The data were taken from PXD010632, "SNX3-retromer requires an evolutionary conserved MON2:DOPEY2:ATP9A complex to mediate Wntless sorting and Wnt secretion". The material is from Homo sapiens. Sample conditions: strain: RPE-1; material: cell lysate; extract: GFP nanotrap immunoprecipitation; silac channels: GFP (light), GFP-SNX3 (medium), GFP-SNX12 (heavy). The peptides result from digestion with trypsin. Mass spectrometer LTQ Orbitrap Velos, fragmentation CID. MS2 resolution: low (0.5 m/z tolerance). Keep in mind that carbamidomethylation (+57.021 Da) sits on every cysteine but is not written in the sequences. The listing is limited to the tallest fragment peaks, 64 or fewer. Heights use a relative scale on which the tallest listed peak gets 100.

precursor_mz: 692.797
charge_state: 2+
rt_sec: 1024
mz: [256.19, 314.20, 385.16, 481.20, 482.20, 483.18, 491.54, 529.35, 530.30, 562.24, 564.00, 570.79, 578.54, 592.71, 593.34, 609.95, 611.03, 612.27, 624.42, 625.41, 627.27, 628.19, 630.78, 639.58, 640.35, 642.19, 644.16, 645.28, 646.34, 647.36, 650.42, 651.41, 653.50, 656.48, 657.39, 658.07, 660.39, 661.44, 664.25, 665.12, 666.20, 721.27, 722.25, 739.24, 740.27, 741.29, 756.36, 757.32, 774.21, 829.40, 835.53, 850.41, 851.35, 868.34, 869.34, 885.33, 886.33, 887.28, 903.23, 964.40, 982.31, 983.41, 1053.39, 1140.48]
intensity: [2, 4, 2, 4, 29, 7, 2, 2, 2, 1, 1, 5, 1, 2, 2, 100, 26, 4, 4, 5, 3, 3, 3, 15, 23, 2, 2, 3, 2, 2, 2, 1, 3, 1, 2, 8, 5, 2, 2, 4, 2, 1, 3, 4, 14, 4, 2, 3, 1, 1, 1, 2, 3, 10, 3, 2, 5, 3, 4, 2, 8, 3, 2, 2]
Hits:
#1 DESANQEEPEAR[+10.0083] (confidence 0.99)
Modifications: a heavy SILAC label on R12 | Theoretical neutral mass: 1383.5778 Da | Explained intensity: 30% | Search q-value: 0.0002 | Protein: Vasodilator-stimulated phosphoprotein (VASP, P50552) | Position in protein: 287-298 | Stretches of unproven order: D1-E2, S3-N5, P9-E10, A11-R12
Interpreted peaks: 482.20 -> y4, 740.27 -> y6, 868.34 -> y7, 982.31 -> y8 or b9-H2O, 483.18 -> y4 M+1, 886.33 -> b8-NH3, 570.79 -> y10 2+, 903.23 -> b8, 741.29 -> y6 M+1, 851.35 -> y7-NH3, 722.25 -> y6-H2O, 869.34 -> y7 M+1, 645.28 -> b6, 627.27 -> b6-H2O, 887.28 -> b8-NH3 M+1, 757.32 -> b7-NH3, 885.33 -> b8-H2O, 256.19 -> y2, 774.21 -> b7